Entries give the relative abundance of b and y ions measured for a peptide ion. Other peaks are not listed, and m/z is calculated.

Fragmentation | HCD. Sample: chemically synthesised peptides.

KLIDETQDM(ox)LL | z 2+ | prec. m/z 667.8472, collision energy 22
    (132.102,50) "y1"
    (242.186,24) "b2"
    (245.186,274) "y2"
    (355.270,138) "b3"
    (392.221,53) "y3"
    (414.727,2) "b7(2+)"
    (470.297,57) "b4"
    (472.240,116) "b8(2+)"
    (507.248,59) "y4"
    (545.758,1000) "b9(2+)"
    (599.340,119) "b5"
    (602.300,499) "b10(2+)"
    (635.307,39) "y5"
    (700.388,59) "b6"
    (736.355,66) "y6"
    (828.446,99) "b7"
    (865.397,17) "y7"
    (943.473,141) "b8"
    (980.424,52) "y8"
    (1090.509,536) "b9"
    (1093.508,20) "y9"
    (1203.593,112) "b10"

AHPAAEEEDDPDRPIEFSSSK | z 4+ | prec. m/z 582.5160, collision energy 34
    (147.113,71) "y1"
    (209.103,226) "b2"
    (234.145,96) "y2"
    (321.177,60) "y3"
    (377.193,85) "b4"
    (408.209,83) "y4"
    (421.551,177) "y11(3+)"
    (448.230,217) "b5"
    (525.783,90) "y9(2+)"
    (555.277,80) "y5"
    (577.273,177) "b6"
    (583.296,70) "y10(2+)"
    (631.822,1000) "y11(2+)"
    (684.320,50) "y6"
    (689.336,141) "y12(2+)"
    (706.315,157) "b7"
    (746.849,186) "y13(2+)"
    (811.371,95) "y14(2+)"
    (835.358,28) "b8"
    (875.892,19) "y15(2+)"
    (894.457,49) "y8"

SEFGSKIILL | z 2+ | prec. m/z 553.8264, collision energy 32
    (132.102,522) "y1"
    (217.082,1000) "b2"
    (245.186,535) "y2"
    (364.150,44) "b3"
    (508.204,50) "b5"
    (636.299,108) "b6"
    (686.481,55) "y6"
    (743.503,288) "y7"
    (749.383,613) "b7"
    (862.467,671) "b8"
    (890.571,354) "y8"
    (975.551,154) "b9"

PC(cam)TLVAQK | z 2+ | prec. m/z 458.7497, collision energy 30
    (147.113,870) "y1"
    (258.091,652) "b2"
    (275.171,211) "y2"
    (346.208,493) "y3"
    (359.138,210) "b3"
    (410.223,78) "y7(2+)"
    (445.277,270) "y4"
    (472.222,366) "b4"
    (558.361,230) "y5"
    (571.291,341) "b5"
    (642.328,144) "b6"
    (659.409,847) "y6"
    (819.439,1000) "y7"

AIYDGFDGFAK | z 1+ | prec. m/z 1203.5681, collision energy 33
    (147.113,182) "y1"
    (185.128,155) "b2"
    (218.150,307) "y2"
    (348.192,42) "b3"
    (365.218,180) "y3"
    (422.240,1000) "y4"
    (463.219,50) "b4"
    (520.240,130) "b5"
    (537.267,462) "y5"
    (667.309,60) "b6"
    (684.335,105) "y6"
    (741.357,526) "y7"
    (782.336,42) "b7"
    (839.357,98) "b8"
    (856.384,151) "y8"
    (1019.447,82) "y9"

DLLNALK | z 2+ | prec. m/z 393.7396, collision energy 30
    (147.113,229) "y1"
    (229.118,330) "b2"
    (260.197,188) "y2"
    (331.234,159) "y3"
    (445.277,245) "y4"
    (558.361,1000) "y5"

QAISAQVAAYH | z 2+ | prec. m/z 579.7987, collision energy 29
    (156.077,1000) "y1"
    (200.103,760) "b2"
    (313.187,494) "b3"
    (319.140,508) "y2"
    (344.674,69) "y6(2+)"
    (380.193,29) "y7(2+)"
    (390.177,360) "y3"
    (400.219,65) "b4"
    (423.709,46) "y8(2+)"
    (461.214,534) "y4"
    (471.256,43) "b5"
    (480.251,47) "y9(2+)"
    (515.769,3) "y10(2+)"
    (560.283,354) "y5"
    (599.315,14) "b6"
    (688.341,190) "y6"
    (698.383,8) "b7"
    (759.378,225) "y7"
    (769.420,7) "b8"
    (840.457,4) "b9"
    (846.410,547) "y8"
    (959.495,266) "y9"
    (1003.521,5) "b10"
    (1030.532,49) "y10"

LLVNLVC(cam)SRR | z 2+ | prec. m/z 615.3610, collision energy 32
    (175.119,817) "y1"
    (227.175,1000) "b2"
    (326.244,128) "b3"
    (440.287,177) "b4"
    (452.743,161) "y7(2+)"
    (502.277,621) "y8(2+)"
    (553.371,78) "b5"
    (558.819,251) "y9(2+)"
    (578.283,203) "y4"
    (677.351,137) "y5"
    (904.478,188) "y7"
    (1003.547,111) "y8"
    (1055.603,197) "b9"

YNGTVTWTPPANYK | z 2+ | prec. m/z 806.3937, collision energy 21
    (147.113,36) "y1"
    (278.114,94) "b2"
    (310.176,38) "y2"
    (335.135,48) "b3"
    (436.183,70) "b4"
    (535.251,110) "b5"
    (592.309,57) "y5"
    (636.299,36) "b6"
    (689.362,1000) "y6"
    (790.409,555) "y7"
    (822.378,60) "b7"
    (923.426,134) "b8"
    (976.489,373) "y8"
    (1077.536,693) "y9"
    (1176.605,214) "y10"
    (1277.652,51) "y11"
    (1334.674,107) "y12"